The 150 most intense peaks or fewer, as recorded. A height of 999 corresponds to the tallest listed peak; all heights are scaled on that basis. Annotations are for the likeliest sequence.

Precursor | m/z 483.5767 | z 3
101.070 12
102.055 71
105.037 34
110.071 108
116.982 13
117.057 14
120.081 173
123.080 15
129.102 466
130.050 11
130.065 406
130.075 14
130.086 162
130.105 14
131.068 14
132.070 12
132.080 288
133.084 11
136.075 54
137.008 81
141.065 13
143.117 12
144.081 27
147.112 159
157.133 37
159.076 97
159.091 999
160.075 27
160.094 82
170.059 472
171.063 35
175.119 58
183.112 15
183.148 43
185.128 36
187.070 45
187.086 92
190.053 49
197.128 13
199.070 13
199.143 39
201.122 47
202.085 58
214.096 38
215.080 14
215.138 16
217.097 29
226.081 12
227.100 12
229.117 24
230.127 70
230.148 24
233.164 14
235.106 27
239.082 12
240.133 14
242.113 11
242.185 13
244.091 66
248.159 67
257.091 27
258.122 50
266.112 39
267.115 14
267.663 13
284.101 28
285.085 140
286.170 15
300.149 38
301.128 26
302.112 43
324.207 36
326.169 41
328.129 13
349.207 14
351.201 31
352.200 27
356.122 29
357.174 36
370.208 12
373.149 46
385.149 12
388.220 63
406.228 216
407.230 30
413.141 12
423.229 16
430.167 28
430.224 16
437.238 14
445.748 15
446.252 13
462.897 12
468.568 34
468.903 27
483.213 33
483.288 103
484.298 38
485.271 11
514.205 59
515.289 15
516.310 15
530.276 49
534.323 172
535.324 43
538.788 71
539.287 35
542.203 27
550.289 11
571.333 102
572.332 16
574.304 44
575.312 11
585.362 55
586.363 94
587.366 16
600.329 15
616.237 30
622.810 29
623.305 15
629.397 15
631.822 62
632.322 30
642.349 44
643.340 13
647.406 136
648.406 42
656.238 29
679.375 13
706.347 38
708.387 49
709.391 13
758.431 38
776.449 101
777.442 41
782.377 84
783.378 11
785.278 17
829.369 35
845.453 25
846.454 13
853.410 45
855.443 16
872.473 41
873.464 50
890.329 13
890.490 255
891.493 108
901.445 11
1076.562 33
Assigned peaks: 147.112 y1; 248.159 y2; 349.207 y3; 406.228 y4; 534.323 y5; 267.663 y5++; 647.406 y6; 324.207 y6++; 776.449 y7; 890.490 y8; 445.748 y8++; 1076.562 y9; 538.788 y9++; 574.304 y10++; 631.822 y11++; 302.112 b2; 373.149 b3; 129.102 y1-H2O; 130.086 y1-NH3; 230.148 y2-H2O; 388.220 y4-H2O; 516.310 y5-H2O; 629.397 y6-H2O; 758.431 y7-H2O; 872.473 y8-H2O; 873.464 y8-NH3; 437.238 y8-NH3++; 530.276 y9-NH3++; 622.810 y11-H2O++; 284.101 b2-H2O; 656.238 b5-NH3; 785.278 b6-NH3; 141.065 internal GT-H2O; 159.076 internal GT; 187.070 internal DA; 226.081 internal NE-H2O; 230.127 internal AW-CO; 242.185 internal LK; 244.091 internal NE; 258.122 internal AW; 301.128 internal WN; 357.174 internal NEL; 430.167 internal WNE; 485.271 internal NELK; 102.055 immonium E; 159.091 immonium W; 160.094 immonium W 13C; 407.230 y4 13C; 446.252 y8++ 13C; 535.324 y5 13C; 539.287 y9++ 13C; 632.322 y11++ 13C; 648.406 y6 13C; 891.493 y8 13C
Matches:
1. WDAWNELKGTTK (0.99)
PTMs: none | Elemental formula: C66H97N17O20 | Theoretical neutral mass: 1447.7096 Da | Error: -0.9 ppm | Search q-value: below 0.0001 | Stretches of unproven order: none

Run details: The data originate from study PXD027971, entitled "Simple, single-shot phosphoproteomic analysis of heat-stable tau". The study covers Macaca mulatta and Rattus norvegicus. Experimental condition: material: dorsolateral prefrontal cortex; time: 28.6 years of age; age group: aged; extract: heat-stable fraction, total lysate (unenriched). The peptides result from digestion with trypsin. Instrument used: Q Exactive.